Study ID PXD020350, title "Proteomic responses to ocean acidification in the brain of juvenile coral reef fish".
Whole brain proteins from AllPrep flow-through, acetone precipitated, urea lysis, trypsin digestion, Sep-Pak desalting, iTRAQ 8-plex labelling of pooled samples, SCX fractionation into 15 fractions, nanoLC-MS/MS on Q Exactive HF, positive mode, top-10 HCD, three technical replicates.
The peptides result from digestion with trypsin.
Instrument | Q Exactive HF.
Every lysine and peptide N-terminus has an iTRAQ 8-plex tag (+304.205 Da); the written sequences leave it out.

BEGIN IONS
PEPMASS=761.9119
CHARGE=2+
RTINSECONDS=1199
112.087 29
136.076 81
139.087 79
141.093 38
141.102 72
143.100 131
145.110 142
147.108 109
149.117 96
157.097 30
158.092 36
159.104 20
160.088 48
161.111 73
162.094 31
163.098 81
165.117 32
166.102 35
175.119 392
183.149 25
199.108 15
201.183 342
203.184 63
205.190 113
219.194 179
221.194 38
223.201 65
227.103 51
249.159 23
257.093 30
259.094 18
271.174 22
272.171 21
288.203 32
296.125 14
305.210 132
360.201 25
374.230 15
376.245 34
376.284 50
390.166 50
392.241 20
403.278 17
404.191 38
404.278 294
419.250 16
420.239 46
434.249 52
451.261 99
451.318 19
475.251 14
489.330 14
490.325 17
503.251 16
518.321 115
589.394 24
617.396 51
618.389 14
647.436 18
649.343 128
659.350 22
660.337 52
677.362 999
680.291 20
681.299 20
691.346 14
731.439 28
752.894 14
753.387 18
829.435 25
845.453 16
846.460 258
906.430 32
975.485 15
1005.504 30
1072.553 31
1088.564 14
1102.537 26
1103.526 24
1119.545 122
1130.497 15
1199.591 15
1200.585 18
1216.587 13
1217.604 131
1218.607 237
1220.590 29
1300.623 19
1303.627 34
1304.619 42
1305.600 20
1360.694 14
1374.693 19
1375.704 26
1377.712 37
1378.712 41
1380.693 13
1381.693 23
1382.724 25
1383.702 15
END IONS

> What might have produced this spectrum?
VNVNDPEYIR - high

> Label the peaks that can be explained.
112.087 -> immonium R-NH3; 136.076 -> immonium Y; 158.092 -> y1-NH3+; 175.119 -> y1+; 199.108 -> int PE-CO; 227.103 -> int PE; 271.174 -> y2-NH3+; 288.203 -> y2+; 305.210 -> cleaved tag; 376.284 -> a1+; 390.166 -> int PEY; 404.278 -> b1+; 451.261 -> y3+; 490.325 -> a2+; 503.251 -> y8++; 518.321 -> b2+; 589.394 -> a3+; 617.396 -> b3+; 659.350 -> y5-H2O+; 660.337 -> y5-NH3+; 677.362 -> y5+; 731.439 -> b4+; 752.894 -> p-H2O++; 753.387 -> p-NH3++; 829.435 -> b5-NH3+; 846.460 -> b5+; 906.430 -> y7+; 1005.504 -> y8+; 1072.553 -> b7+; 1102.537 -> y9-NH3+; 1119.545 -> y9+; 1217.604 -> b8-H2O+; 1218.607 -> b8-NH3+

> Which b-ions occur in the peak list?
b1, b2, b3, b4, b5 and b7.